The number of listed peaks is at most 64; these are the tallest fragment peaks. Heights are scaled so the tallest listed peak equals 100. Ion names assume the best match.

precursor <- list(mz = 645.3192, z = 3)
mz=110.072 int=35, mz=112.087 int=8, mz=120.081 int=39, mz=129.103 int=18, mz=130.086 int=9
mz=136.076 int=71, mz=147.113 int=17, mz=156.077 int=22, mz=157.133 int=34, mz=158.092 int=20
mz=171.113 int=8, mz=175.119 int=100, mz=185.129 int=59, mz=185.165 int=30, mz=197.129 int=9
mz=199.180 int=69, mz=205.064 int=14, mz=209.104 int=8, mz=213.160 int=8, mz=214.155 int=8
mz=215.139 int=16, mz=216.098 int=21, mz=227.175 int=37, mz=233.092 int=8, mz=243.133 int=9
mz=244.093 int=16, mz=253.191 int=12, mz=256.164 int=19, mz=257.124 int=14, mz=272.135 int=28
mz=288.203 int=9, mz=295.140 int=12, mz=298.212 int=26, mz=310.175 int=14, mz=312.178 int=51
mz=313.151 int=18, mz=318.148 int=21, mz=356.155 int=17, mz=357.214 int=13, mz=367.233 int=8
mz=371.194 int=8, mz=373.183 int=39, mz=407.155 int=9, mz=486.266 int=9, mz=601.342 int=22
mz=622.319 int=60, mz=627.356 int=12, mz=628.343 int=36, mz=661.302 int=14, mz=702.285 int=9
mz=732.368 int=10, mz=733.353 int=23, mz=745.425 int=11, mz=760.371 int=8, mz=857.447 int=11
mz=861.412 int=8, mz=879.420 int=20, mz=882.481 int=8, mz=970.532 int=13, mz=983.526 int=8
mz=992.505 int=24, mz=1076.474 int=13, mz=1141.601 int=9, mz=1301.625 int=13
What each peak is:
175.119  y1
745.425  y6
882.481  y7
983.526  y8
1141.601  y10
1301.625  y11
407.155  b3
158.092  y1-NH3
110.072  immonium H
112.087  immonium R-NH3
136.076  immonium Y
First choice: YDQIIC[+57.0215]GTTHNLTIER
Confidence: 0.90
Theoretical neutral mass: 1932.9364 Da
Mass error: -0.3 ppm
Share of listed intensity explained: 22%
Bonds covered: 7 of 15
Measured neutral mass: 1932.936 Da
Residues the ladder does not order: Y1-Q3, G7-T8, N11-E15

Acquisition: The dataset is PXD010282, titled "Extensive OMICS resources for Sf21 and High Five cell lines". Species in the dataset: Spodoptera frugiperda and Trichoplusia ni. Recorded for this sample: strain: Sf21; material: cells; extract: tryptic peptides, high pH reversed-phase prefractionated; method: MaxQuant Andromeda peak list, HCD FTMS. The enzyme used for digestion was trypsin. These are deconvoluted peaks, so an ion of higher charge, the precursor included, can appear at its 1+ m/z.